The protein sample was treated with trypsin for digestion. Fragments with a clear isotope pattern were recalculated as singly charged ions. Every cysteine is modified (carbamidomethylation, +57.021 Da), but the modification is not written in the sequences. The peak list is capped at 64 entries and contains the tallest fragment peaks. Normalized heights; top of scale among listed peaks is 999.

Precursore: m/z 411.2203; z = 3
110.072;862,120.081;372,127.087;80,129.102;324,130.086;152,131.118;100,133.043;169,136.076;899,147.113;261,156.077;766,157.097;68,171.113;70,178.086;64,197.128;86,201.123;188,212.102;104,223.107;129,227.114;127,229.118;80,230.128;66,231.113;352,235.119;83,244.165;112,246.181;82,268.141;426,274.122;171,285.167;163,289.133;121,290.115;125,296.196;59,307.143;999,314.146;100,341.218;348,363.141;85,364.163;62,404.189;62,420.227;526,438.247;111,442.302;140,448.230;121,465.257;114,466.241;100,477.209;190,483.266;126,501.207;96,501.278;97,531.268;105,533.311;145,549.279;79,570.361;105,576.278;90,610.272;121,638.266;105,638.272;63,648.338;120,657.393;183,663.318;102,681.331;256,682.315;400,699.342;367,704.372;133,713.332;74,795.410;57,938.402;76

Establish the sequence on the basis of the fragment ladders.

Precursor neutral mass is 1230.639 Da (m/z 411.2203, charge state 3+).

For the y series, read from the C-terminus and start from water plus a proton (19.018):
y1 147.113: +128.095 = K
y2 307.143: +160.030 = C(+57.02)
y3 420.227: +113.084 = L/I
y4 533.311: +113.084 = L/I
y5 648.338: +115.027 = D
Difference between MH+ and the last y ion: 583.31 = an open gap

b series, N-terminal end first, starting from the mass of a proton (1.007):
b2 285.167: +284.160 = maybe Q + R; order not shown
b4 483.266: +198.099 = maybe P + T; order not shown
b6 699.342: +216.076 = maybe D + T, or E + S; order not shown

b 483.266 plus y 648.338 differs from the neutral mass plus two protons by 101.05 = T

These steps get as far as {284.160}{198.099}TDLLCK, leaving the gaps open. L = Leu or Ile.

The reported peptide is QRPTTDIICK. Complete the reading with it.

284.160: QR, 284.160 by calculation
198.099: PT, 198.100 by calculation
Total: 1230.639 Da calculated, 1230.639 Da from the precursor.

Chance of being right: 99%
Explained peaks:
129.102 → y1-H2O
130.086 → y1-NH3
133.043 → imm C(cam)
147.113 → y1
268.141 → b2-NH3
285.167 → b2
289.133 → y2-H2O
290.115 → y2-NH3
307.143 → y2
420.227 → y3
465.257 → b4-H2O
466.241 → b4-NH3
483.266 → b4
533.311 → y4
648.338 → y5
681.331 → b6-H2O
682.315 → b6-NH3
699.342 → b6